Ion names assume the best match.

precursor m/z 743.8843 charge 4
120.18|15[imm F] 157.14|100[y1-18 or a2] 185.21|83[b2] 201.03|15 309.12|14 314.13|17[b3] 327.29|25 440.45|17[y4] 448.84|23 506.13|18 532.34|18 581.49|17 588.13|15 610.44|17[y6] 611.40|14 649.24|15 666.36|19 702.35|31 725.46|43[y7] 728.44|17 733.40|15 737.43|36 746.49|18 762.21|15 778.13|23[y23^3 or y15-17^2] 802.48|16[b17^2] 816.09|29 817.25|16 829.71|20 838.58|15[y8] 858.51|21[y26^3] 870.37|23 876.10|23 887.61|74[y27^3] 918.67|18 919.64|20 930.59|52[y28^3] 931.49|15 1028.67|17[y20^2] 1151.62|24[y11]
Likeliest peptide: ALESGALGFALKDAGSDAFLEALDAVHAGR (90%)
Molecular formula: C131H206N36O43; Monoisotopic mass: 2971.5039 Da; Intensity explained: 52%; Backbone bonds with an ion: 10 of 29; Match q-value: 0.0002; Neutral mass: 2971.508 Da; Stretches of unproven order: A1-L2, G5-A10, L11-D17, A18-F19, L20-A22, A25-V26, H27-R30

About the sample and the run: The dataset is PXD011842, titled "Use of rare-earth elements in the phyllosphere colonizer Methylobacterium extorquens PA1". The sample was prepared from Methylorubrum extorquens PA1. Recorded for this sample: strain: PA1; material: bacterial cells. Digestion: trypsin. The measurements used Orbitrap Fusion as the mass spectrometer and HCD for fragmentation. MS2 resolution: low (0.5 m/z tolerance).